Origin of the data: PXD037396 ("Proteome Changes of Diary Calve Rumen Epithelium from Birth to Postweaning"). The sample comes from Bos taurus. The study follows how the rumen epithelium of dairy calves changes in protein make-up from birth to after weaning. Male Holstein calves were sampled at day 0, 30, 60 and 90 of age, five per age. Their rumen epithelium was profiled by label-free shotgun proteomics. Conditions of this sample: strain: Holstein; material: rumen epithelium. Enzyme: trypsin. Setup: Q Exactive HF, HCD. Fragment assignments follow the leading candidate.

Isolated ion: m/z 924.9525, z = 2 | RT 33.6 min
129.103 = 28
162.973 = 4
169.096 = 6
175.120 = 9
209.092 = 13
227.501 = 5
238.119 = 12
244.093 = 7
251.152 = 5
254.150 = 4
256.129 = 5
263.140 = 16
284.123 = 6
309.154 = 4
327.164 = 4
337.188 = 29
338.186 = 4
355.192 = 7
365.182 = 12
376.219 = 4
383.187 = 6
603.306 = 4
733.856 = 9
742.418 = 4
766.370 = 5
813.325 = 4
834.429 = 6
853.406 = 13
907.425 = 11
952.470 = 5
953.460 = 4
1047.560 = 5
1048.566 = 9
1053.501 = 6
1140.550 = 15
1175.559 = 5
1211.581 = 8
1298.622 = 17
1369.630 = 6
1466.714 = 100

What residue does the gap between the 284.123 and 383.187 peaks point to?
The observed gap, 99.064, agrees with the residue mass of valine (V), 99.068.

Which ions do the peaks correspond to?
ion	m/z
y(1) +R	175.120
y(5)	603.306
y(6) +Y	766.370
y(7) +S	853.406
y(8) +V	952.470
y(9) +T	1053.501
y(10) +S	1140.550
y(11) +A	1211.581
y(12) +S	1298.622
y(14) +PA	1466.714
y(14)^2+	733.856
b(3) +EPG	284.123
b(4) +V	383.187
b(2)-H2O	209.092
b(4)-H2O	365.182
a(3)	256.129
internal-PA	169.096
internal-PGV	254.150
internal-PASA	327.164

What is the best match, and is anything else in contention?
EPGVPASASTVSYGELER
Estimated probability: 99%